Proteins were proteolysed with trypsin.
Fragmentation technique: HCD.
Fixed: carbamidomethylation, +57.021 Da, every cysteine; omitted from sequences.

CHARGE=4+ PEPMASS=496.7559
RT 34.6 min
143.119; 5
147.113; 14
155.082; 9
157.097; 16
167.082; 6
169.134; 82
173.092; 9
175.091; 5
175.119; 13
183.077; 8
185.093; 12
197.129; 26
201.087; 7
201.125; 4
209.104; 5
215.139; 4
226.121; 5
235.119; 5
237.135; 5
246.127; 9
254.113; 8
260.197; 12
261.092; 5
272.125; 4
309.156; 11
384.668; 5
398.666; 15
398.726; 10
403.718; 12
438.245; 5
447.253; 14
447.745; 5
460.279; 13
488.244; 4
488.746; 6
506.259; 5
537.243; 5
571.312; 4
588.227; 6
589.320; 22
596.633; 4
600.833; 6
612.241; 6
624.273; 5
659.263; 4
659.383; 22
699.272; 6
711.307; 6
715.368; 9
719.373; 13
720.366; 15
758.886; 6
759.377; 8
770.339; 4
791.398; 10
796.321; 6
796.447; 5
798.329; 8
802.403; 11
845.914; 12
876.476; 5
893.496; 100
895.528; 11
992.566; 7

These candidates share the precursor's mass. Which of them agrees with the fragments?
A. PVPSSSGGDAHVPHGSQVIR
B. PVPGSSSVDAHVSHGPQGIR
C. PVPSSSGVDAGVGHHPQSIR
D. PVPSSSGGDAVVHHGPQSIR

A (PVPSSSGGDAHVPHGSQVIR).

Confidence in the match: 0.99
Interpreted peaks:
- int PS-CO, 157.097
- int PS-H2O, 167.082
- a(2), 169.134
- y(1), 175.119
- int PS, 185.093
- b(2), 197.129
- int AH, 209.104
- int PH, 235.119
- int HV, 237.135
- int PSS-H2O, 254.113
- int PSS, 272.125
- y(7)^2, 398.726
- y(8)-H2O^2, 438.245
- y(8)^2, 447.253
- y(15)^3, 506.259
- y(18)^3, 596.633
- y(11)^2, 600.833
- y(6), 659.383
- y(14)^2, 715.368
- y(15)^2, 758.886
- y(7), 796.447
- y(16)^2, 802.403
- y(17)^2, 845.914
- y(8)-NH3, 876.476
- y(8), 893.496
- y(9), 992.566